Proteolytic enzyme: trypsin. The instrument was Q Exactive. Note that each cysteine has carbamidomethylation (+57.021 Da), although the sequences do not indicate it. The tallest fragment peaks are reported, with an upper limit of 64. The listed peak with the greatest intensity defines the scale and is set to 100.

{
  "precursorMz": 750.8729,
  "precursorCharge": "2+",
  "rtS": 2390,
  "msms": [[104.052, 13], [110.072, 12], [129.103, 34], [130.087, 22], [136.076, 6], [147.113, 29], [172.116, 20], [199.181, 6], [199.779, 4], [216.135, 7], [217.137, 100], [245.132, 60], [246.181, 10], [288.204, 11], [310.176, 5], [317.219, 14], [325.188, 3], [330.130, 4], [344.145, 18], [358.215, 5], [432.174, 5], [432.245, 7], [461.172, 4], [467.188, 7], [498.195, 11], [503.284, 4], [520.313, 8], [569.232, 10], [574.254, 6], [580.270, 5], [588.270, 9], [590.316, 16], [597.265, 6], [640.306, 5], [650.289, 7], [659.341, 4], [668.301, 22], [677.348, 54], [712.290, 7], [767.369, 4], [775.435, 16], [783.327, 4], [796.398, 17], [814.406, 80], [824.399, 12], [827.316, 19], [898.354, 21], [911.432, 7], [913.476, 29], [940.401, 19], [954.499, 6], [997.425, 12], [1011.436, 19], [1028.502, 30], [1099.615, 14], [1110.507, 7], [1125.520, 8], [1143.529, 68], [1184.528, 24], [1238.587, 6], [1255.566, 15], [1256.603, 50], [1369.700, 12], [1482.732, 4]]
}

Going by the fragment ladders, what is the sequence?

The precursor is at m/z 750.8729, its charge is 2+, and its neutral mass is 1499.731 Da.

y series (read from the C-terminus; start 19.018, water plus a proton):
y1 147.113: +128.095 = K
y2 246.181: +99.068 = V
y3 317.219: +71.038 = A
y4 432.245: +115.026 = D
y5 503.284: +71.039 = A
y6 590.316: +87.032 = S
y7 677.348: +87.032 = S
y8 814.406: +137.058 = H
y9 913.476: +99.070 = V
y10 1028.502: +115.026 = D
y11 1143.529: +115.027 = D
y12 1256.603: +113.074 = L/I
y13 1369.700: +113.097 = L/I
Taking the last y ion from MH+ leaves 131.04 = M

b ladder, starting at 1.007 for a proton, read from the N-terminus:
b2 245.132: +244.125 = a gap that could be F + P, or L/I + M
b3 358.215: +113.083 = L/I
b5 588.270: +230.055 = a mass that would fit D + D
b7 824.399: +236.129 = a gap that could be H + V
b8 911.432: +87.033 = S
b? 1184.528: +273.096 = a gap that could be C(+57.02) + L/I, or S + W
b? 1255.566: +71.038 = A
MH+ - H2O - last b ion: 227.16 = a gap that could be K + V

For the matched peptide, MLIDDVHSSADAVK, the calculated mass is 1499.729 Da. The steps do not tell L from I, so the letters chosen there are not shown by the ladders.

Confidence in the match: very high, 99%
What each peak is: 147.113 = y1+, 246.181 = y2+, 317.219 = y3+, 432.245 = y4+, 503.284 = y5+, 590.316 = y6+, 677.348 = y7+, 814.406 = y8+, 913.476 = y9+, 1028.502 = y10+, 1143.529 = y11+, 1256.603 = y12+, 1369.700 = y13+, 245.132 = b2+, 358.215 = b3+, 588.270 = b5+, 824.399 = b7+, 911.432 = b8+, 1184.528 = b11+, 1255.566 = b12+, 129.103 = y1-H2O+, 130.087 = y1-NH3+, 659.341 = y7-H2O+, 796.398 = y8-H2O+, 1125.520 = y11-H2O+, 217.137 = a2+, 330.130 = internal DDV, 344.145 = internal IDD, 467.188 = internal DDVH, 104.052 = imm(M), 110.072 = imm(H)